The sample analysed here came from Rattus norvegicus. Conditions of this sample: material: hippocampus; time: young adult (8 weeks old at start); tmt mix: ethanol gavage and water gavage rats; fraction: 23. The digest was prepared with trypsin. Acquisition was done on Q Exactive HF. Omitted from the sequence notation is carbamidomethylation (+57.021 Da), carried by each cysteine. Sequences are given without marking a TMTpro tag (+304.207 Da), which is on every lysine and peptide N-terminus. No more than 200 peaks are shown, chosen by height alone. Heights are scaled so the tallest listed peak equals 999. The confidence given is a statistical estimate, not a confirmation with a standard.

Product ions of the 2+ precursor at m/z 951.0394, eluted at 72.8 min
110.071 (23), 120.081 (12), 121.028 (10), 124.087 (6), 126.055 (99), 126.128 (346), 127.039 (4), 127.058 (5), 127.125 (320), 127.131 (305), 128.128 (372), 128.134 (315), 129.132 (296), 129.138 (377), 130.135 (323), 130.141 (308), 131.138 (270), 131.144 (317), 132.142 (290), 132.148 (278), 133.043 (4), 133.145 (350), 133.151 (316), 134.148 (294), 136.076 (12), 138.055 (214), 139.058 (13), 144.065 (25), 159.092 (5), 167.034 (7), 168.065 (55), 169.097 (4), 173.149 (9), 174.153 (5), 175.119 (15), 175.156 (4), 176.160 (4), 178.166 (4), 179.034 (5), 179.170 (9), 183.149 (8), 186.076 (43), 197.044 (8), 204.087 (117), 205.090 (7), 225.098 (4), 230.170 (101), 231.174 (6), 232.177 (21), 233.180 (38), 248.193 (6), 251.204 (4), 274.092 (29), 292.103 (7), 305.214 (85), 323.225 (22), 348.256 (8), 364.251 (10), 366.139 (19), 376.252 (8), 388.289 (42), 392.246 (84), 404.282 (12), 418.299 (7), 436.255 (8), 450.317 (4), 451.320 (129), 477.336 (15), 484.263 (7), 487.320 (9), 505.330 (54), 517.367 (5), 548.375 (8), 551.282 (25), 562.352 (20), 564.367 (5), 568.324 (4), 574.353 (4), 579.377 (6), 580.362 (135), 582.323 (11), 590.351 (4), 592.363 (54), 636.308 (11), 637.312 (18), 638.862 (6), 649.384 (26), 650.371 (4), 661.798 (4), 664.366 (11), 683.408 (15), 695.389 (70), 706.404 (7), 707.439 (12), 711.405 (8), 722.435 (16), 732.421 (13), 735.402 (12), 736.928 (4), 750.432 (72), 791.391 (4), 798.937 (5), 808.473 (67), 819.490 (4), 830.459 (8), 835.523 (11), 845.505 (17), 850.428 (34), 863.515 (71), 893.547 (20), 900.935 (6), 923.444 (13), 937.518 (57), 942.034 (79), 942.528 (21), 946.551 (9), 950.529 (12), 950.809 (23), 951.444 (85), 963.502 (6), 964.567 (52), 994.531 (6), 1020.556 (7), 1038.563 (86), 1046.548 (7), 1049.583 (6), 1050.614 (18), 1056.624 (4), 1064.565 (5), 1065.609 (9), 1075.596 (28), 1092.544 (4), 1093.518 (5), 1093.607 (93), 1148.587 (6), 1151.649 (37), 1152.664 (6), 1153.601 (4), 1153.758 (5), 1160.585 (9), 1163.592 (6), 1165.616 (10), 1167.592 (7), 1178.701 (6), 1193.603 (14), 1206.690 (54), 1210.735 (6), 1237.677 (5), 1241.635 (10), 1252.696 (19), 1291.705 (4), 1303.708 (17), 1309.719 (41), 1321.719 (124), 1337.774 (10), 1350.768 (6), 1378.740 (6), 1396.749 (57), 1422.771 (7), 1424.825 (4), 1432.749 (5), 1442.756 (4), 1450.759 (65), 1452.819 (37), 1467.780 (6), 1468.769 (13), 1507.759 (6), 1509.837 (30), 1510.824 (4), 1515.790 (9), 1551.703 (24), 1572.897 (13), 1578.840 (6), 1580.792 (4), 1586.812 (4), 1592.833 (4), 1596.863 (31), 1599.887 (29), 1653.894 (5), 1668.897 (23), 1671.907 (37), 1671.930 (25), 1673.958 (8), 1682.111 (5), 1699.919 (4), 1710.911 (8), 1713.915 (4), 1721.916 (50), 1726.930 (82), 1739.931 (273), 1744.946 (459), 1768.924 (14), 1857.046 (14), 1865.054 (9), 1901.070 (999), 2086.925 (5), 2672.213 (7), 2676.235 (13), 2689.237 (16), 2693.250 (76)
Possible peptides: {"SLSGTLTELDEK": 0.99}
Mods: only the fixed ones; Chemical formula: C70[13C]14H143N15[15N]4O29; Explained intensity: 73%; Order taken from the database: none
Marked peaks: 451.320: y(1); 580.362: y(2); 695.389: y(3); 808.473: y(4); 937.518: y(5); 1038.563: y(6); 1151.649: y(7); 1252.696: y(8); 1309.719: y(9); 1396.749: y(10); 1509.837: y(11); 392.246: b(1); 505.330: b(2); 592.363: b(3); 649.384: b(4); 750.432: b(5); 863.515: b(6); 964.567: b(7); 1093.607: b(8); 1206.690: b(9); 1321.719: b(10); 1450.759: b(11); 562.352: y(2)-H2O; 1020.556: y(6)-H2O; 1291.705: y(9)-H2O; 1378.740: y(10)-H2O; 487.320: b(2)-H2O; 574.353: b(3)-H2O; 732.421: b(5)-H2O; 845.505: b(6)-H2O; 946.551: b(7)-H2O; 1075.596: b(8)-H2O; 1303.708: b(10)-H2O; 1432.749: b(11)-H2O; 364.251: a(1); 477.336: a(2); 564.367: a(3); 722.435: a(5); 835.523: a(6); 1065.609: a(8); 1178.701: a(9); 1422.771: a(11); 942.034: precursor-H2O^2; 1901.070: precursor; 305.214: intact tag; 126.128: reporter ion; 127.125: reporter ion; 127.131: reporter ion; 128.128: reporter ion; 128.134: reporter ion; 129.132: reporter ion; 129.138: reporter ion; 130.135: reporter ion; 130.141: reporter ion; 131.138: reporter ion; 131.144: reporter ion; 132.142: reporter ion; 132.148: reporter ion; 133.145: reporter ion; 133.151: reporter ion; 134.148: reporter ion; 942.528: precursor-H2O^2+i